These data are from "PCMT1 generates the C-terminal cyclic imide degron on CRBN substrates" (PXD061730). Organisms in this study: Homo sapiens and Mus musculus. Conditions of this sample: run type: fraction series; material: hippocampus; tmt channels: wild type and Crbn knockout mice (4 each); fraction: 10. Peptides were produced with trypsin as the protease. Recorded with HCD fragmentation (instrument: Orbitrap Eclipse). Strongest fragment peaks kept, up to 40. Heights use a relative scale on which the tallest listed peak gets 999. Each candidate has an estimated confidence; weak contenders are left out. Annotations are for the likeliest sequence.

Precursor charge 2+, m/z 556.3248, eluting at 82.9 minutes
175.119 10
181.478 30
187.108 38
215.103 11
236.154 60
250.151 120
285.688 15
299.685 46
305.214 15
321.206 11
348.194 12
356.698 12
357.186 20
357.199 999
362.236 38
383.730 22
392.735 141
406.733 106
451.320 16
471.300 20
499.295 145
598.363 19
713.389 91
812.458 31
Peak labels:
ion	m/z
y2 +AP	187.108
b1 +(+304.21)-G	362.236
b2 +H	499.295
b3 +V	598.363
b4 +D	713.389
b4 2+	357.199
b5 +V	812.458
b5 2+	406.733
b4-H2O 2+	348.194
a2	471.300
internal VD	215.103
whole tag	305.214
First choice: (+304.21)-GHVDVLAP
Posterior probability: 0.99
Mods: a TMTpro tag on the N-terminus; Chemical formula: C44[13C]7H83N11[15N]2O14; Theoretical neutral mass: 1110.6358 Da; Explained intensity: 75%; Bonds covered: 6 of 7; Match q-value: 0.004; Protein: ATP-dependent RNA helicase DDX1 (Ddx1, Q91VR5); Position in protein: 703-710; Measured neutral mass: 1110.635 Da